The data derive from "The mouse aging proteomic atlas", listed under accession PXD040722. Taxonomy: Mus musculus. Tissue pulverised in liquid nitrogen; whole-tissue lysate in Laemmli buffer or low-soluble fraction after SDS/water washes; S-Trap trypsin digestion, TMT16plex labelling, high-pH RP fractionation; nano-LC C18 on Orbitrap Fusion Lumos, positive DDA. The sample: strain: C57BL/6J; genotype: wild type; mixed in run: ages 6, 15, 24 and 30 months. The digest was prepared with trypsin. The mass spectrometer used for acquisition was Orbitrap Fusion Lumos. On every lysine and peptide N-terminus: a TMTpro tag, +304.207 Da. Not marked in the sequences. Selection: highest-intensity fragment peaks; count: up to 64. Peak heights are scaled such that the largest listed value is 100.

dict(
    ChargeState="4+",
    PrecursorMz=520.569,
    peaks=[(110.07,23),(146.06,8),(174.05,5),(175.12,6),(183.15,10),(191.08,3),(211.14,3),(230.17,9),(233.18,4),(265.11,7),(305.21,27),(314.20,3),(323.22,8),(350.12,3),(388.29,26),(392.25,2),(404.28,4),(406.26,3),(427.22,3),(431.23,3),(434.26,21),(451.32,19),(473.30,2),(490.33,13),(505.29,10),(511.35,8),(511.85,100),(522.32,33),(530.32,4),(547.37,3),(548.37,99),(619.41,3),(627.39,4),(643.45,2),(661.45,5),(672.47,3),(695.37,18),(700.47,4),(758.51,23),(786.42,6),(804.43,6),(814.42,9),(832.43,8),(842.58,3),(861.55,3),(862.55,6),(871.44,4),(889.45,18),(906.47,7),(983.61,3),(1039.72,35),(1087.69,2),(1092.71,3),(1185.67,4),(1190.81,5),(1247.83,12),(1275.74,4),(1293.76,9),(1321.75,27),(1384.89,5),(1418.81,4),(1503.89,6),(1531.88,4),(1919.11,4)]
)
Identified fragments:
451.32: y(1) +K
548.37: y(2) +P
661.45: y(3) +L
758.51: y(4) +P
1190.81: y(5) +K
1247.83: y(6) +G
1384.89: y(7) +H
434.26: b(1) +E
505.29: b(2) +A
695.37: b(3) +W(kyn)
832.43: b(4) +H
889.45: b(5) +G
1321.75: b(6) +K
1418.81: b(7) +P
1531.88: b(8) +L
643.45: y(3)-H2O
814.42: b(4)-H2O
871.44: b(5)-H2O
406.26: a(1)
804.43: a(4)
1293.76: a(6)
1503.89: a(8)
183.15: internal-PL-CO
211.14: internal-PL
490.33: internal-GK
627.39: internal-HGK
700.47: internal-GKPL
110.07: imm(H)
305.21: whole tag
Peptide matches: {"EAW(kyn)HGKPLPK": "90%"}
Modifications: oxidation to kynurenine on W3 | Chemical formula: C78[13C]21H158N18[15N]6O23 | Monoisotopic mass: 2078.2458 Da | Share of listed intensity explained: 55% | Bonds covered: 9 of 9 | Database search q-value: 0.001 | Protein: Transketolase (Tkt, P40142) | Taxon: Mus musculus | Order taken from the database: none